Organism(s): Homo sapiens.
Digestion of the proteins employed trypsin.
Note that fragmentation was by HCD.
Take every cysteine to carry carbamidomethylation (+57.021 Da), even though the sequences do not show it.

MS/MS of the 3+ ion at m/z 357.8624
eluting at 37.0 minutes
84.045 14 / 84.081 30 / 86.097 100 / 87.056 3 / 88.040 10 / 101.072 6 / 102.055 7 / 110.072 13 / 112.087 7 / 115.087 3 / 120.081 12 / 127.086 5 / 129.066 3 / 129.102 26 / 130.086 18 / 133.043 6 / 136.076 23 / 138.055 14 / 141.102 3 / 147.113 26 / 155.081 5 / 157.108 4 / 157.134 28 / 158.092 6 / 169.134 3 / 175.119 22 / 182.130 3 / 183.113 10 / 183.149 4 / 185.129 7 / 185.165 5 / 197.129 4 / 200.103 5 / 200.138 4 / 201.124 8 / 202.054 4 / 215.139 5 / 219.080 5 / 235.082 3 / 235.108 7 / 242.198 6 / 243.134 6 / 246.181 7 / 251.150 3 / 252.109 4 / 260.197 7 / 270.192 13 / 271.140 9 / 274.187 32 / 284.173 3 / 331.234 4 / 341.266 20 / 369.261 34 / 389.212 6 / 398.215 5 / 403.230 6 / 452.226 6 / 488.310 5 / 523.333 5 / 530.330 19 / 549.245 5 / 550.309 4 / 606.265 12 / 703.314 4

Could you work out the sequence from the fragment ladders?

The precursor ion at m/z 357.8624 carries charge 3+, so its neutral mass is 1070.565 Da.

y series | from C-terminus | start H2O + H+ (19.018):
y1 175.119: +156.101 = R
y2 274.187: +99.068 = V
y3 389.212: +115.025 = D
y4 549.245: +160.033 = C(+57.02)
y5 606.265: +57.020 = G
y6 703.314: +97.049 = P
Subtracting the last y ion from MH+: 368.26 = residues left unassigned

b ladder, starting at 1.007 for a proton, read from the N-terminus:
b2 270.192: +269.185 = tentatively L/I + R, order unknown
b3 369.261: +99.069 = V
b5 523.333: +154.072 = tentatively G + P, order unknown

Reading, N- to C-terminus: <gap 269.185>VPGCDVR (unresolved stretches are given as masses).

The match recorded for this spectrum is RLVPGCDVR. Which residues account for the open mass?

269.185 Da is RL, whose residues add up to 269.185.
Whole peptide: calculated 1070.565 Da, measured 1070.565.

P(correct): 99%
Identified fragments: 175.119 y(1), 274.187 y(2), 389.212 y(3), 549.245 y(4), 606.265 y(5), 703.314 y(6), 270.192 b(2), 369.261 b(3), 523.333 b(5), 157.108 y(1)-H2O, 158.092 y(1)-NH3, 127.086 b(2)-NH3^2, 242.198 a(2), 341.266 a(3), 86.097 Imm-L/I, 88.040 Imm-D, 112.087 Imm-R-NH3, 133.043 Imm-C(cam)